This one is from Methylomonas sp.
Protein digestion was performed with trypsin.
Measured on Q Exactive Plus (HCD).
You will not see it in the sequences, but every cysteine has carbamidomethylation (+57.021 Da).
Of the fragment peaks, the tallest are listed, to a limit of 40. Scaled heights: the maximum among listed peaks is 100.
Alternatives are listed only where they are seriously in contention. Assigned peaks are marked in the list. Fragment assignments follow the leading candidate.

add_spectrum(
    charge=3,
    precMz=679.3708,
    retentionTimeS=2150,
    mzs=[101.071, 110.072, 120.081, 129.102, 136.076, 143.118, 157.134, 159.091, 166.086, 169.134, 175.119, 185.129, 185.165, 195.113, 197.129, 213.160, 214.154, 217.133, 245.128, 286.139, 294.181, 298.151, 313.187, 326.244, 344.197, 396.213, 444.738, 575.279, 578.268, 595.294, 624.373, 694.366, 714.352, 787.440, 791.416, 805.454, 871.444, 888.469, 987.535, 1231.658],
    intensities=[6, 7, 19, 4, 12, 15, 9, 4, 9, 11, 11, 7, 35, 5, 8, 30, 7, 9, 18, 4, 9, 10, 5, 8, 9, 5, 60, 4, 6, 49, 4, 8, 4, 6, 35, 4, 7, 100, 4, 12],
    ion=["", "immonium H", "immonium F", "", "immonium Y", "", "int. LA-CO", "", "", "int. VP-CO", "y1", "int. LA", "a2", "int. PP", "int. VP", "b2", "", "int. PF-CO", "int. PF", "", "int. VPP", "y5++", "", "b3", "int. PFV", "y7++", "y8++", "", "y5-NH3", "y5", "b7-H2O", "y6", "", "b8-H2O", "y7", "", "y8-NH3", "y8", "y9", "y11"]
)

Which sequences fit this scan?
LVLATGSYPFVPPVPGHER - firm, 99%

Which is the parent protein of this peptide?
Nitrite reductase large subunit (A1353_08805, A0A177MMA0, Methylomonas methanica), residues 106 to 124; it is shared, with other genes numbering 5.

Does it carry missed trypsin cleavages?
There are none.

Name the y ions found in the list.
y1, y5, y6, y7, y8, y9 and y11.